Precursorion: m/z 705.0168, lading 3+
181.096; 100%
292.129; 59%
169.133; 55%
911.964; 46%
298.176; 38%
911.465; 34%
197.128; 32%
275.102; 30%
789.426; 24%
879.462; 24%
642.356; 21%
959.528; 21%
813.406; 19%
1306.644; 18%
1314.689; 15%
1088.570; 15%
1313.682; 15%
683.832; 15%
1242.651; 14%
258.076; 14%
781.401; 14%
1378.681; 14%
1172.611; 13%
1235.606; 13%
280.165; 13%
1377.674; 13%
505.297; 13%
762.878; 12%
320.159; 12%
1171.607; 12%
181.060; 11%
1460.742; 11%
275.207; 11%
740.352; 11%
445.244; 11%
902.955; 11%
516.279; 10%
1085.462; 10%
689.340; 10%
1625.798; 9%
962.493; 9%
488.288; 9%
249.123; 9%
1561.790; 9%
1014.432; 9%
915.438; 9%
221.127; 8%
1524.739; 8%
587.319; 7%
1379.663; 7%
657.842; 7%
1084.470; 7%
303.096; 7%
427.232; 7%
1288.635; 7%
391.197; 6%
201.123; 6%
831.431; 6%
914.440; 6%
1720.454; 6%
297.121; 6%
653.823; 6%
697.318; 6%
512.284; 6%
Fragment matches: 275.21: y2 +KK | 505.30: y4 +TE | 642.36: y5 +H | 789.43: y6 +F | 959.53: y8 +GI | 1088.57: y9 +E | 1235.61: y10 +M(ox) | 1306.64: y11 +A | 653.82: y11^2 | 1377.67: y12 +A | 689.34: y12^2 | 1524.74: y13 +F | 762.88: y13^2 | 1625.80: y14 +T | 813.41: y14^2 | 911.47: y16^2 +PV | 292.13: b2 +YQ | 1171.61: y10-64 | 1242.65: y11-64 | 1288.64: y11-18 | 1313.68: y12-64 | 1460.74: y13-64 | 1561.79: y14-64 | 781.40: y14-64^2 | 879.46: y16-64^2 | 902.96: y16-17^2 | 275.10: b2-17 | 280.17: internal PVT-18 | 298.18: internal PVT | 320.16: internal TFA | 391.20: internal TFAA | 445.24: internal PVTF | 516.28: internal PVTFA | 587.32: internal PVTFAA | 911.96: y16^2 13C | 1172.61: y10-64 13C | 1314.69: y12-64 13C | 1378.68: y12 13C
Interpretation: YQPVTFAAM(ox)EGIFHTEKK, confident, 99%
Calculated mass: 2112.0350 Da
Mass error: -3.0 ppm
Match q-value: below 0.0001
Precursor neutral mass: 2112.029 Da

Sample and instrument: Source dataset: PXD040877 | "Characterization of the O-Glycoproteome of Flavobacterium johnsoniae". Origin (species): Flavobacterium johnsoniae UW101. Digestion protease: trypsin. Measurements were performed with Orbitrap Fusion Lumos as the instrument.